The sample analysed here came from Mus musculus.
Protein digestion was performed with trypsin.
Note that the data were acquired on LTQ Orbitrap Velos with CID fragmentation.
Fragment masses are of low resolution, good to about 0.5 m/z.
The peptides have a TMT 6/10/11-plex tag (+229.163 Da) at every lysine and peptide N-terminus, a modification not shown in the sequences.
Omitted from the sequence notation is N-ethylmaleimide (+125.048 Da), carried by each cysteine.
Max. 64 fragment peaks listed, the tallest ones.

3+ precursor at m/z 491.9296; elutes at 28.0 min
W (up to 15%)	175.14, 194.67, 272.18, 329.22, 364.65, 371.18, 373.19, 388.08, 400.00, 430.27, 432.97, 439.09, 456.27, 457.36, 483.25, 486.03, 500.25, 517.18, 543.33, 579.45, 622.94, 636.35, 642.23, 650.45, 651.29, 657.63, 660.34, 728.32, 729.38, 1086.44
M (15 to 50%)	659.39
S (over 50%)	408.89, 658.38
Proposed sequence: SLLDACEGRR (confidence 99%)
Molecular formula: C58[13C]4H105N18[15N]O20S | Explained intensity: 84% | Bonds covered: 6 of 9 | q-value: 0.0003 | Protein match: Spectrin beta chain, non-erythrocytic 1 (Sptbn1, Q62261) | Residues: 1895-1904 | Measured neutral mass: 1472.767 Da | Residues whose order the peaks leave open: S1-L2, C6-E7, G8-R9
What each peak is:
175.14,y1
194.67,y3^2
371.18,y3-NH3
408.89,y6^2
430.27,b2
486.03,parent-H2O^3
500.25,y4-NH3
543.33,b3
650.45,b9^2
658.38,b4
659.39,b4 iso1
728.32,y5-NH3
729.38,b5